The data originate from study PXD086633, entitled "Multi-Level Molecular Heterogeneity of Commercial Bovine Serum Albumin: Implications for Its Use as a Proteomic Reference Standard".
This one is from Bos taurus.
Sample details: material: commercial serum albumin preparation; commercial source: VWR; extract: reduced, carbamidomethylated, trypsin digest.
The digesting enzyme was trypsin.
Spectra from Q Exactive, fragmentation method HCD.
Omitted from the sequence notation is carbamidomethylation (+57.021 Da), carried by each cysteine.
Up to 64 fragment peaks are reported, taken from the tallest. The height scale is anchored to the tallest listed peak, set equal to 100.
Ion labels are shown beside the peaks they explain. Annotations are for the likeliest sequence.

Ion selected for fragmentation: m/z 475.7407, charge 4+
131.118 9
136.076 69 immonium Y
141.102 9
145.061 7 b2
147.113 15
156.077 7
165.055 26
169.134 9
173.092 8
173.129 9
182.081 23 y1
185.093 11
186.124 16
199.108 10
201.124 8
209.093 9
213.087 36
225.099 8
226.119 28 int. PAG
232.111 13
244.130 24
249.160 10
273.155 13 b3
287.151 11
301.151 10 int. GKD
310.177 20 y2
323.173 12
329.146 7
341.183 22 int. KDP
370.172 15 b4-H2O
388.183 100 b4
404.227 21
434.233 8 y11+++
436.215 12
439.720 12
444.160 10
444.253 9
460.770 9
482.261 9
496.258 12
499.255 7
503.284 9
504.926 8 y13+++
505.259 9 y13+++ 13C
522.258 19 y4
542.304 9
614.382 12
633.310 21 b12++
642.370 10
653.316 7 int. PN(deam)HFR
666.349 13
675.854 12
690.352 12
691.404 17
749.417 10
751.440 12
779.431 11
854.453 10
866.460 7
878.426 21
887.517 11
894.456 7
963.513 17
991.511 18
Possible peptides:
1) SGKDPN(deam)HFRPAGLPDKY (confidence 85%)
Modified residues: deamidation on N6; Theoretical neutral mass: 1898.9275 Da; Precursor mass error: +3.2 ppm; Matched intensity: 39%; Bond coverage: 8 of 16; Measured neutral mass: 1898.934 Da; Order not shown by the fragments: S1-G2, P5-N6, H7-G12, P14-D15